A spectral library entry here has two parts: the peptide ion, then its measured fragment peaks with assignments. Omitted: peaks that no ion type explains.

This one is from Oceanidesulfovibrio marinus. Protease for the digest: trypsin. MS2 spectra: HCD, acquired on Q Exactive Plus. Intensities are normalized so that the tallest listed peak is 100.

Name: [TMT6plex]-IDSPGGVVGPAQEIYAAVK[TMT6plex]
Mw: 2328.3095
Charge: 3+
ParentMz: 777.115
"peak","m/z","intensité (%)","attribution"
"1","101.071","7","immonium Q"
"2","102.055","13","immonium E"
"3","136.076","27","immonium Y"
"4","230.170","36","tag ion"
"5","376.275","100","y1"
"6","458.280","14","b2"
"7","475.344","61","y2"
"8","545.314","13","b3"
"9","546.381","65","y3"
"10","617.418","60","y4"
"11","738.400","25","b6-H2O"
"12","756.407","21","b6"
"13","780.482","74","y5"
"14","827.484","10","a7"
"15","855.478","57","b7"
"16","893.565","18","y6"
"17","954.545","84","b8"
"18","1011.568","47","b9"
"19","1022.609","13","y7"
"20","1179.657","9","b11"
Probability correct: 0.99

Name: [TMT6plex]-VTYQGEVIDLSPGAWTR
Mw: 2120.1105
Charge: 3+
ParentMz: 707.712
"peak","m/z","intensité (%)","attribution"
"1","101.071","8","immonium Q"
"2","102.055","26","immonium E"
"3","136.076","19","immonium Y"
"4","159.091","11","immonium W"
"5","175.119","20","y1"
"6","226.119","5","PGA internal"
"7","230.170","30","tag ion"
"8","286.140","6","GEV internal"
"9","328.186","16","VID internal"
"10","329.237","8","b1"
"11","344.182","25","y6++"
"12","430.286","13","b2"
"13","462.246","6","y3"
"14","590.303","11","y5"
"15","593.350","20","b3"
"16","670.331","6","y6-NH3"
"17","687.356","100","y6"
"18","721.406","33","b4"
"19","774.389","57","y7"
"20","778.430","24","b5"
"21","879.483","11","a6"
"22","887.473","32","y8"
"23","907.472","82","b6"
"24","1002.501","41","y9"
"25","1006.540","38","b7"
"26","1115.584","18","y10"
"27","1234.651","16","b9"
Probability correct: 0.99

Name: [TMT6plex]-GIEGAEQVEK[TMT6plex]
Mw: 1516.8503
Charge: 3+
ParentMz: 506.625
"peak","m/z","intensité (%)","attribution"
"1","101.071","29","immonium Q"
"2","102.055","52","immonium E"
"3","230.170","37","tag ion"
"4","240.097","26","EGA-H2O internal"
"5","244.157","16","y2-H2O++"
"6","258.108","18","EGA internal"
"7","287.191","4","b1"
"8","357.720","17","y4-H2O++"
"9","372.280","5","a2"
"10","376.275","100","y1"
"11","400.275","17","b2"
"12","487.307","21","y2-H2O"
"13","529.317","26","b3"
"14","586.338","77","b4"
"15","604.386","63","y3"
"16","629.382","19","a5"
"17","639.367","4","b5-H2O"
"18","657.376","91","b5"
"19","715.418","15","y4-NH3"
"20","732.445","10","y4"
"21","758.425","10","a6"
"22","786.418","41","b6"
"23","886.483","6","a7"
"24","914.477","36","b7"
Probability correct: 0.99

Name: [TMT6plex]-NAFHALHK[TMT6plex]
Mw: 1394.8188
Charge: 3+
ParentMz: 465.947
"peak","m/z","intensité (%)","attribution"
"1","110.071","100","immonium H"
"2","120.081","9","immonium F"
"3","209.103","4","HA internal"
"4","223.155","3","LH-CO internal"
"5","230.170","27","tag ion"
"6","251.149","4","LH internal"
"7","257.170","62","y2++"
"8","313.712","15","y3++"
"9","322.186","3","HAL internal"
"10","344.213","6","b1"
"11","349.231","12","y4++"
"12","350.192","86","b4++"
"13","376.275","54","y1"
"14","385.710","44","b5++"
"15","387.255","3","a2"
"16","415.249","16","b2"
"17","417.761","5","y5++"
"18","442.253","5","b6++"
"19","459.945","2","p-H2O+++"
"20","495.323","2","y2-H2O"
"21","513.334","62","y2"
"22","534.323","6","a3"
"23","562.318","63","b3"
"24","626.417","22","y3"
"25","671.383","6","a4"
"26","697.456","7","y4"
"27","699.377","14","b4"
"28","742.423","1","a5"
"29","770.413","11","b5"
"30","855.500","2","a6"
"31","883.499","6","b6"
Probability correct: 0.99